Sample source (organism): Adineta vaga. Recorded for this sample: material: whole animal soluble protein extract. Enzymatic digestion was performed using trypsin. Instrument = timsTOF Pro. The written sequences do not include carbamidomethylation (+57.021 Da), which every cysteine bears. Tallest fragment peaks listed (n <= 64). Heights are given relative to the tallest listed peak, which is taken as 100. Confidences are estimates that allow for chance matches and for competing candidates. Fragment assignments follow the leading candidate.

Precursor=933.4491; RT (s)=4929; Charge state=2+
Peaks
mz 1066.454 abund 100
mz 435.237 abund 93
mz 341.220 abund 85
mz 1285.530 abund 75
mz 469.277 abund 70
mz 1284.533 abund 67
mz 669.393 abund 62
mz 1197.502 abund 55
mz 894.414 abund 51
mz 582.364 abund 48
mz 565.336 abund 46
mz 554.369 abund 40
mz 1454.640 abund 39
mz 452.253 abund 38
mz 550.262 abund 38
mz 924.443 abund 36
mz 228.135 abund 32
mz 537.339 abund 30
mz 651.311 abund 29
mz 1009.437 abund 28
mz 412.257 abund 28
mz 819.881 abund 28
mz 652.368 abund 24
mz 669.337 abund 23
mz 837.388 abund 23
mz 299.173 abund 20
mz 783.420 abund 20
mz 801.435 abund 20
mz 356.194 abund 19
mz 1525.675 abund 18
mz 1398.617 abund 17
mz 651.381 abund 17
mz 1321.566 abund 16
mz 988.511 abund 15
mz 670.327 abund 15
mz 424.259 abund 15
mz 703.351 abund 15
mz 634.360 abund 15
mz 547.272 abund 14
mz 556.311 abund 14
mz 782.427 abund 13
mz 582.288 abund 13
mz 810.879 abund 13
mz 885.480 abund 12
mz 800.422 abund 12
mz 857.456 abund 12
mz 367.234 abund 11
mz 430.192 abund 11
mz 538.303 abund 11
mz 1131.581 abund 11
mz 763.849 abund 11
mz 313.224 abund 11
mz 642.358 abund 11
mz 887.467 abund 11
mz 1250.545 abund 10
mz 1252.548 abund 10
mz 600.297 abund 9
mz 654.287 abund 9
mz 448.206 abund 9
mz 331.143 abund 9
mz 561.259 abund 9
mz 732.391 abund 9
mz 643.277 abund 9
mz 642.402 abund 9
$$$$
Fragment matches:
228.135: b2+
299.173: internal NLA
313.224: a3+
341.220: b3+
356.194: internal NLAG
412.257: b4+
435.237: y3+
452.253: b5-NH3+
469.277: b5+
550.262: y4+
554.369: a6+
565.336: b6-NH3+
582.364: b6+
651.311: y5+
651.381: b7-H2O+
652.368: b7-NH3+
669.393: b7+
782.427: b8-H2O+
810.879: y15-H2O++
819.881: y15++
837.388: y6+
857.456: b9+
894.414: y7+
924.443: precursor-H2O++
1009.437: y8+
1066.454: y9+
1197.502: y10+
1284.533: y11+
1285.530: y11+ M+1
1454.640: y13+
1525.675: y14+
Candidates, best first: {"INLAGLSMGN[+0.9840]GWTDPYR": "99%"}
PTMs: deamidation on N10
Chemical formula: C82H124N22O26S
Theoretical neutral mass: 1864.8778 Da
Precursor error: +3.1 ppm
Explained intensity: 74%
Backbone bonds with an ion: 13 of 16
Residues the ladder does not order: I1-N2, P15-R17